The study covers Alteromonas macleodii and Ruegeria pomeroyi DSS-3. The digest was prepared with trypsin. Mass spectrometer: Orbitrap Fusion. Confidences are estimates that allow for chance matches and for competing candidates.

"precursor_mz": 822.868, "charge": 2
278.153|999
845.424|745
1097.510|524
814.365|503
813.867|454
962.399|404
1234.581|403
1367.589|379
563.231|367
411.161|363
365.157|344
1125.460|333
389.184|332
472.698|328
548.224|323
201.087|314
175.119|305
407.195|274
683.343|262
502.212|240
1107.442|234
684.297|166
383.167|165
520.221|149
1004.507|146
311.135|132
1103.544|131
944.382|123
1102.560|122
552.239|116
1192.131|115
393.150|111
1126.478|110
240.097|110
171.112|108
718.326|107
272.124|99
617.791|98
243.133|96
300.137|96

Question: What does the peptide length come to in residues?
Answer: The peptide is 14 residues long.

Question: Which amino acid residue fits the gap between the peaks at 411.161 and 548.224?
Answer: The difference is 137.063, which corresponds to histidine (H), residue mass 137.059.

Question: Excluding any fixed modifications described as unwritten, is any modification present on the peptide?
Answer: Nope.

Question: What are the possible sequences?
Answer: EGSHHGIEDYLEMK
Posterior probability: 0.99

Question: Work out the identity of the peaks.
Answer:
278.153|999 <y2>
845.424|745 <unassigned>
1097.510|524 <y9>
814.365|503 <precursor-H2O^2 13C>
813.867|454 <precursor-H2O^2>
962.399|404 <b9>
1234.581|403 <y10>
1367.589|379 <b12>
563.231|367 <b10^2>
411.161|363 <b4>
365.157|344 <unassigned>
1125.460|333 <b10>
389.184|332 <y3-H2O>
472.698|328 <b9-H2O^2>
548.224|323 <b5>
201.087|314 <unassigned>
175.119|305 <unassigned>
407.195|274 <y3>
683.343|262 <y5>
502.212|240 <unassigned>
1107.442|234 <b10-H2O>
684.297|166 <b12^2>
383.167|165 <a4>
520.221|149 <unassigned>
1004.507|146 <unassigned>
311.135|132 <unassigned>
1103.544|131 <unassigned>
944.382|123 <b9-H2O>
1102.560|122 <unassigned>
552.239|116 <unassigned>
1192.131|115 <unassigned>
393.150|111 <b4-H2O>
1126.478|110 <unassigned>
240.097|110 <unassigned>
171.112|108 <GI internal>
718.326|107 <b7>
272.124|99 <unassigned>
617.791|98 <y10^2>
243.133|96 <IE internal>
300.137|96 <unassigned>

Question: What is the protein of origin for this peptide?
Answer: Succinate-semialdehyde dehydrogenase (gabD-2, Q5LN84, Ruegeria pomeroyi), residues 484 to 497.

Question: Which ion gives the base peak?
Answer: It is y2 at m/z 278.153: the last 2 residues (MK), charge 1+.